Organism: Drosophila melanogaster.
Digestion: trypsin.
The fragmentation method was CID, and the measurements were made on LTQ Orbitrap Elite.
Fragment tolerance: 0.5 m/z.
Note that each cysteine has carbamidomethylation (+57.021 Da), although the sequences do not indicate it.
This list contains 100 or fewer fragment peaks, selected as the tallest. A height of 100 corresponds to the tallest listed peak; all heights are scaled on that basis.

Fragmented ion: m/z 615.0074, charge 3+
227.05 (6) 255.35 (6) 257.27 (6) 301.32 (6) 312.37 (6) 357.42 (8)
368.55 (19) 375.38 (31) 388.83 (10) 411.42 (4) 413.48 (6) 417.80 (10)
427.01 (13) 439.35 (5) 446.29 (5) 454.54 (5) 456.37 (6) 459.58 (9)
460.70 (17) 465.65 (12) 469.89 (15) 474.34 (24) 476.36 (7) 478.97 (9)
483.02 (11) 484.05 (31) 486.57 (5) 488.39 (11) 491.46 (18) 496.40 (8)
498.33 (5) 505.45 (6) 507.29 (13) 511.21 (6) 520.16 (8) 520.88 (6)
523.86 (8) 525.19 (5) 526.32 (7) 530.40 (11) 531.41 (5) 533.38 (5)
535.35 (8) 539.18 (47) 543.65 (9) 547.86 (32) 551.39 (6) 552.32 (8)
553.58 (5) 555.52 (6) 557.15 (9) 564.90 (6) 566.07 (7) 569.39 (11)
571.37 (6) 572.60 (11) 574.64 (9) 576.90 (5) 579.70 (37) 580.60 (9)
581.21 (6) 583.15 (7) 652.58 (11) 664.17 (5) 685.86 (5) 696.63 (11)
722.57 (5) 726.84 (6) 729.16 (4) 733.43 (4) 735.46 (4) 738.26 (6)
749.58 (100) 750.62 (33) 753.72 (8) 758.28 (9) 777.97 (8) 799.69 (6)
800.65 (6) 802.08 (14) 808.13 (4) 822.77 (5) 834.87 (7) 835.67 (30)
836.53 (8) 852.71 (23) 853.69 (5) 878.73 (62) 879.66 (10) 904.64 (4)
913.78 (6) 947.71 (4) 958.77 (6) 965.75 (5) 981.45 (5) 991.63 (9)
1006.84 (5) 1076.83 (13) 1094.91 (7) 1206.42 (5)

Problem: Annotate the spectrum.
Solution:
- y5, 505.45
- y6 +F, 652.58
- y7 +P, 749.58
- y7(2+), 375.38
- y8 +E, 878.73
- y9 +I, 991.63
- y9(2+), 496.40
- y15(3+), 572.60
- b4, 526.32
- b6 +LN, 753.72
- b7 +V, 852.71
- b7(2+), 427.01
- b8 +I, 965.75
- b9 +E, 1094.91
- b9(2+), 547.86
- b7-NH3, 835.67
- b9-H2O, 1076.83
- b9-H2O(2+), 539.18
- y7 M+1, 750.62
- b7-NH3 M+1, 836.53
- b7 M+1, 853.69
- y8 M+1, 879.66

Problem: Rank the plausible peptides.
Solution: QLFHLNVIEPFSGTLK
P(correct): 99%

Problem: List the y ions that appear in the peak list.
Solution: y5, y6, y7, y8, y9 and y15.

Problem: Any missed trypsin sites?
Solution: There are none.

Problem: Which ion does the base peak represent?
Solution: m/z 749.58: y7, the last 7 residues (PFSGTLK), charge 1+.